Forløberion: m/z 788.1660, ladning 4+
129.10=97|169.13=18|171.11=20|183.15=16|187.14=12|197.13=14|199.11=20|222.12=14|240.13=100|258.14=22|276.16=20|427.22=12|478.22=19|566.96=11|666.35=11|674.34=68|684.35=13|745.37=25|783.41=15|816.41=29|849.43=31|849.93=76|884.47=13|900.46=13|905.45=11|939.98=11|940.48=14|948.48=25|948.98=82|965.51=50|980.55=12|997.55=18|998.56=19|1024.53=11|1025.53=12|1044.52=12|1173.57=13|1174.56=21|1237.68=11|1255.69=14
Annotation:
y1-H2O: 129.10
internal PV-CO: 169.13
internal VA: 171.11
internal PV: 197.13
internal PT: 199.11
b2-H2O: 240.13
b2: 258.14
y2: 276.16
internal PITD: 427.22
y4: 478.22
b6-H2O: 666.35
y6: 674.34
b6: 684.35
y7: 745.37
y8: 816.41
y16++: 849.43
y18-NH3++: 939.98
y18-NH3++ isotope: 940.48
y18++: 948.48
y10: 1044.52
y11: 1173.57
Proposed sequence: EKPITDKEVTIPTPVAEKEEVAAPVSDEK (probable, 90%)
Modified residues: none
Chemical formula: C138H229N33O50
Mass error: -1.3 ppm
Matched intensity: 58%
Bonds covered: 11 of 28
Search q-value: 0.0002
Measured neutral mass: 3148.635 Da
Order taken from the database: E1-K2, P3-D6, K7-I11, P12-T13, P14-K18, E20-V21, P24-V25, S26-D27, E28-K29

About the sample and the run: Organism of origin: Arabidopsis thaliana. Sample conditions: genotype: DCS3 overexpression (HA tag); treatment: immunoprecipitation bait DCS3 (HA tag). Peptides were generated by digestion with trypsin. For these measurements the instrument was Orbitrap Fusion and fragmentation was done by HCD.